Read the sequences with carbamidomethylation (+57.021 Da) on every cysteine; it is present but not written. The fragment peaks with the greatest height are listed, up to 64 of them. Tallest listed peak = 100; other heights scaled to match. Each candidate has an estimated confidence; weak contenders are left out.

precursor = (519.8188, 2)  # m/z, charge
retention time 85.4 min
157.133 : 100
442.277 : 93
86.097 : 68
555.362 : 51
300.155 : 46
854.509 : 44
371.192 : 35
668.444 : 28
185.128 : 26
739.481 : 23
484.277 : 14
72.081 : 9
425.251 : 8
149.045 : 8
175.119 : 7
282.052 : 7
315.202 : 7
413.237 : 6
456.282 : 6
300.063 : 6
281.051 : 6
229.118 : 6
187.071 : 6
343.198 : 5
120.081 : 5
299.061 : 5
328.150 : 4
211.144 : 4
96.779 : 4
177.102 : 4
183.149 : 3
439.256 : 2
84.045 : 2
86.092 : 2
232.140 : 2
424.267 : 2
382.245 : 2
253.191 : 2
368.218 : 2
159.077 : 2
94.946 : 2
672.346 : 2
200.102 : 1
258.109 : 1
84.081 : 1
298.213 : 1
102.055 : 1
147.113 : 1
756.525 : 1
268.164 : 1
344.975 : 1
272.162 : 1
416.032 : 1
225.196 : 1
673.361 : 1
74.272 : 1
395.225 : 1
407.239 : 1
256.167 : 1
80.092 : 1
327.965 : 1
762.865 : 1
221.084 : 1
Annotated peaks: [(86.10, "immonium L/I"), (157.13, "a2"), (159.08, "int DA-CO"), (175.12, "y1"), (183.15, "int IP-CO"), (185.13, "b2"), (187.07, "int DA"), (211.14, "int IP"), (229.12, "int ID"), (232.14, "y2"), (268.16, "int PIG"), (272.16, "a3"), (298.21, "int ALI"), (300.16, "b3"), (343.20, "a4"), (371.19, "b4"), (413.24, "int IDAL"), (424.27, "y4-H2O"), (425.25, "y4-NH3"), (442.28, "y4"), (456.28, "a5"), (484.28, "b5"), (555.36, "y5"), (668.44, "y6"), (739.48, "y7"), (854.51, "y8")]
Ranked matches: {"AIDALIPIGR": 0.99}
Modified residues: none | Molecular formula: C47H83N13O13 | Bond coverage: 7 of 9 | Protein match: ATP synthase subunit alpha (atpA, P37808) | Species: Bacillus subtilis | Order not fixed by the main ion series: A1-I2, P7-I8

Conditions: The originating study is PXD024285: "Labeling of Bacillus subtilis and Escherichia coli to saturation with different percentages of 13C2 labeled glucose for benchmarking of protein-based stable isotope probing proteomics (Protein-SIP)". Species in the dataset: Escherichia coli and Bacillus subtilis subsp. subtilis 6051-HGW. Recorded for this sample: strain: ATCC 6051; material: cells; medium: Bacillus minimal medium with glucose; treatment: glucose-2-13C labeling; dose: 0% 13C2 glucose (natural abundance). The sample was digested using trypsin. MS2 spectra: HCD, acquired on Q Exactive Plus.